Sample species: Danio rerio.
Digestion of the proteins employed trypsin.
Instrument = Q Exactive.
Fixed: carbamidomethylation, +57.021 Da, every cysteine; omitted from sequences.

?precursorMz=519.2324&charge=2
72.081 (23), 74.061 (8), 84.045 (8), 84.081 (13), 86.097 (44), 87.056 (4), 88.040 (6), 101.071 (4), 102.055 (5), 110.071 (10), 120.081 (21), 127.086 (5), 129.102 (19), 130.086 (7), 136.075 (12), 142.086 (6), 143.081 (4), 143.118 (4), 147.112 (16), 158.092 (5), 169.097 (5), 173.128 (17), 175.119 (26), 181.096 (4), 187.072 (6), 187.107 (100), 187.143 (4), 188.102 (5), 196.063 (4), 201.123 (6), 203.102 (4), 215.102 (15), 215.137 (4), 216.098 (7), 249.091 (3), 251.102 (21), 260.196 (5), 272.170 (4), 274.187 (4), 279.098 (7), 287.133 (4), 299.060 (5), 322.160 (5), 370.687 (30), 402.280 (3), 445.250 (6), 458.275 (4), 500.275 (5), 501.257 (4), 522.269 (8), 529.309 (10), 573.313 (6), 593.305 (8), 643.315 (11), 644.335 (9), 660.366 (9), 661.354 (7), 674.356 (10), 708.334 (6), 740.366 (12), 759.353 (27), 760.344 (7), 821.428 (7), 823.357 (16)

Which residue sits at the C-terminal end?
R = arginine.

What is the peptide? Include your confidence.
  DVDDATM[Oxidation]VR (99%)

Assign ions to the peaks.
a2 = 187.11 | y1 = 175.12 | Imm-V = 72.08 | y7 = 823.36 | b2 = 215.10 | y5-CH4SO = 529.31 | y6-CH4SO = 644.34 | y4 = 522.27 | Imm-T = 74.06 | y5 = 593.31 | a1 = 88.04 | y6 = 708.33 | y1-NH3 = 158.09 | y4-CH4SO = 458.28 | y2 = 274.19

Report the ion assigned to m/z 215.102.
The annotation at m/z 215.102 is b2, which stands for the first 2 residues (DV), charge 1+.

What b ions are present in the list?
b2.